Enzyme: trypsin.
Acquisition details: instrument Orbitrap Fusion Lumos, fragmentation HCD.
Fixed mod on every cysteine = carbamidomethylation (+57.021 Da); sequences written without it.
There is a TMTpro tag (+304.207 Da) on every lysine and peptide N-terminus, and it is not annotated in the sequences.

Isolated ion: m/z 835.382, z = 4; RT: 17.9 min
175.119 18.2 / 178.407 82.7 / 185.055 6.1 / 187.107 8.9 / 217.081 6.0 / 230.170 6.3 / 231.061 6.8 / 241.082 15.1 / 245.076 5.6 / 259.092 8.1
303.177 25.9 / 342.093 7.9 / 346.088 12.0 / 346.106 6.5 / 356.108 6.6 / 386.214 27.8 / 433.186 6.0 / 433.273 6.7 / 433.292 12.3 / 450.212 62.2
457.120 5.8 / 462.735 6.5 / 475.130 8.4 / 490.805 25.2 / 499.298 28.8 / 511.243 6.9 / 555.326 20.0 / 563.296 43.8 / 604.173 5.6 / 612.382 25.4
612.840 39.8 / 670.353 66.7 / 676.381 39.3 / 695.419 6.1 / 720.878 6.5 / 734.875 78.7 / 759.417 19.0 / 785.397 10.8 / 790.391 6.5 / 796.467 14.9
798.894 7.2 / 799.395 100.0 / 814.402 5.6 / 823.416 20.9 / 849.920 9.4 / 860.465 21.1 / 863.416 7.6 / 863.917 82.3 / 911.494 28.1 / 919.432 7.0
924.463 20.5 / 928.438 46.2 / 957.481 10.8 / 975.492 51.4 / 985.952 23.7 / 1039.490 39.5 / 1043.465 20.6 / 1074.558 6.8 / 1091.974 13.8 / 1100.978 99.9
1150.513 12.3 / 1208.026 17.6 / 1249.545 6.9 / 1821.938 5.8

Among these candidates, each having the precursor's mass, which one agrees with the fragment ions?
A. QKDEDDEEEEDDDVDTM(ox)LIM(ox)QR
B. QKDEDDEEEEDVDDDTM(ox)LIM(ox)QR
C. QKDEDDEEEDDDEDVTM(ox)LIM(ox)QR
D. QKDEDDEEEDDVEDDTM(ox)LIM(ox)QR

The peptide is QKDEDDEEEEDDDVDTM(ox)LIM(ox)QR (A). The matched b and y ions number 24 for A, 22 for B, 19 for C and 20 for D.

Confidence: almost certain, 99%
What each peak is: [(175.12, "y1"), (217.08, "DT internal"), (231.06, "DD internal"), (241.08, "EE-H2O internal"), (245.08, "DE internal"), (259.09, "EE internal"), (303.18, "y2"), (346.09, "DDD internal"), (386.21, "y3-CH4SO"), (433.19, "y3-NH3"), (433.27, "b1"), (433.29, "b2++"), (450.21, "y3"), (462.74, "y7++"), (475.13, "DEDD internal"), (490.81, "b3++"), (499.30, "y4-CH4SO"), (511.24, "y8-H2O++"), (555.33, "b4++"), (563.30, "y4"), (612.38, "y5-CH4SO"), (612.84, "b5++"), (670.35, "b6++"), (676.38, "y5"), (734.88, "b7++"), (759.42, "y6-CH4SO"), (790.39, "b8-H2O++"), (799.40, "b8++"), (823.42, "y6"), (860.47, "y7-CH4SO"), (863.92, "b9++"), (919.43, "b10-H2O++"), (924.46, "y7"), (928.44, "b10++"), (975.49, "y8-CH4SO"), (985.95, "b11++"), (1039.49, "y8"), (1043.47, "b12++"), (1074.56, "y9-CH4SO"), (1091.97, "b13-H2O++"), (1100.98, "b13++"), (1150.51, "b14++"), (1208.03, "b15++"), (1249.55, "b16-H2O++")]